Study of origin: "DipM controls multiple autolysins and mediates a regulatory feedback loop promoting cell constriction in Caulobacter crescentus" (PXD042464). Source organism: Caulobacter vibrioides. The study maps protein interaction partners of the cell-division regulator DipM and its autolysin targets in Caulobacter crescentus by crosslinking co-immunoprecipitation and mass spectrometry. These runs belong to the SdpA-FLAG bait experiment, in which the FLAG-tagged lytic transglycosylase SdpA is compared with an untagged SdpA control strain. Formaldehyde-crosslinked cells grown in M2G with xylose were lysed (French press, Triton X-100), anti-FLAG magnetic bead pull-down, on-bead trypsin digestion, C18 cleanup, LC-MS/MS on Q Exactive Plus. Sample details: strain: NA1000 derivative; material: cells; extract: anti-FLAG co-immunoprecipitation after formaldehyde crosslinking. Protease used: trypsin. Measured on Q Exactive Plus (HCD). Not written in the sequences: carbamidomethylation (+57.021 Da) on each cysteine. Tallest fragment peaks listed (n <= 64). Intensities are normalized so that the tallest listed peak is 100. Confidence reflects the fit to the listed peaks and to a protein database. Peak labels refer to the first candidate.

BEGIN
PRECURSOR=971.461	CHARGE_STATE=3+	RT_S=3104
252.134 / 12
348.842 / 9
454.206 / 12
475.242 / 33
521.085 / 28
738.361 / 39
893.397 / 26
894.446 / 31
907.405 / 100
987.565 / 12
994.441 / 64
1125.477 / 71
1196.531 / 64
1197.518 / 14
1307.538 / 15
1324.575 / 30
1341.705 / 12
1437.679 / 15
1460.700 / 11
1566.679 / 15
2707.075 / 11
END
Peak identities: 454.206 -> y7^2+, 475.242 -> y3, 738.361 -> b13^2+, 893.397 -> b7, 894.446 -> b16^2+, 907.405 -> y7, 994.441 -> y8, 1125.477 -> y9, 1196.531 -> y10, 1307.538 -> y11-NH3, 1324.575 -> y11, 1437.679 -> y12, 1566.679 -> y13
Proposed sequence: DRDKTYNPATLAELQAMSPGYDWNR 0.90
Modified residues: none | Calculated monoisotopic mass: 2911.3559 Da | Share of listed intensity explained: 83% | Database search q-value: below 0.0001 | Organism: Caulobacter vibrioides | Stretches of unproven order: D1-N7, P8-A12, P19-D22, W23-R25